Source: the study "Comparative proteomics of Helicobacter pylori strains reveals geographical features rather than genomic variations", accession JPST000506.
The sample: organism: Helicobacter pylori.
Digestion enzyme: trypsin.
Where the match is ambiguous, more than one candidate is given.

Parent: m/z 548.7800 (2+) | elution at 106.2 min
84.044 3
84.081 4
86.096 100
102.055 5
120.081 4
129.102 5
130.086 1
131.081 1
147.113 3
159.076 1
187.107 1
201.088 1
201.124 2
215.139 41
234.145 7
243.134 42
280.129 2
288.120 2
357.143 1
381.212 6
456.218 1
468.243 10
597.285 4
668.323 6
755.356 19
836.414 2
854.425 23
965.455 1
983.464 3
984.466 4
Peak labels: y1 +K at 147.113, y2 +S at 234.145, y3 +F at 381.212, y4 +S at 468.243, y5 +E at 597.285, y6 +A at 668.323, y7 +S at 755.356, y8 +V at 854.425, y9 +E at 983.464, b2 +IE at 243.134, y1-H2O at 129.102, y1-NH3 at 130.086, y8-H2O at 836.414, y9-H2O at 965.455, a2 at 215.139, int(SA-CO) at 131.081, int(SA) at 159.076, int(VS) at 187.107, int(AE) at 201.088, int(SAE) at 288.120, immonium E-H2O at 84.044, immonium K-NH3 at 84.081, immonium L/I at 86.096, immonium E at 102.055, immonium F at 120.081, y9 13C at 984.466
Putative peptide: IEVSAESFSK
Confidence: near certain
Theoretical neutral mass: 1095.5448 Da; Precursor error: +0.6 ppm; Matched intensity: 98%; Bond coverage: 9 of 9; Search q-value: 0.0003; Precursor neutral mass: 1095.545 Da